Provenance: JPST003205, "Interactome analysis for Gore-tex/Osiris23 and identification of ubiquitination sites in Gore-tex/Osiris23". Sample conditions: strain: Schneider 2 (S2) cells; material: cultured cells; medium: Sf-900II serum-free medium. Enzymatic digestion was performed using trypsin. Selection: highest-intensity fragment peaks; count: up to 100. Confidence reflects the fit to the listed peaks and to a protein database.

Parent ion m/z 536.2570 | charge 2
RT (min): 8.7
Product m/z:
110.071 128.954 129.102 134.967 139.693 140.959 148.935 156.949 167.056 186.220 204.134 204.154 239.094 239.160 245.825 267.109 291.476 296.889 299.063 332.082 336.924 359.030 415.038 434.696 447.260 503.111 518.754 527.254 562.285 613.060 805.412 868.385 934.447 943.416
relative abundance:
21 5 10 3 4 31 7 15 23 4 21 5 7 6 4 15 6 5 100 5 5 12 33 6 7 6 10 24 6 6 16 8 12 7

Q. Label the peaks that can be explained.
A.
  204.134 y2+ +GK
  447.260 y4+ +KD
  562.285 y5+ +D
  805.412 y7+ +DK
  934.447 y8+ +E
  267.109 b2+ +HE
  868.385 b7+
  434.696 b7++
  129.102 y1-H2O+
  527.254 p-H2O++
  110.071 immonium H

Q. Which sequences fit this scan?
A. HEDKDKDGK
Assignment confidence: 99%

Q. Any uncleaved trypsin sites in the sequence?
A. The count is 2, after K4 and K6.

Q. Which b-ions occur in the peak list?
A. b2 and b7.

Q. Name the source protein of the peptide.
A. Eukaryotic translation elongation factor 2 (eEF2, P13060), residues 311 to 319.

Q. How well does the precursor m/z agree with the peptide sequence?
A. The m/z calculates to 536.2569, so the error is +0.2 ppm.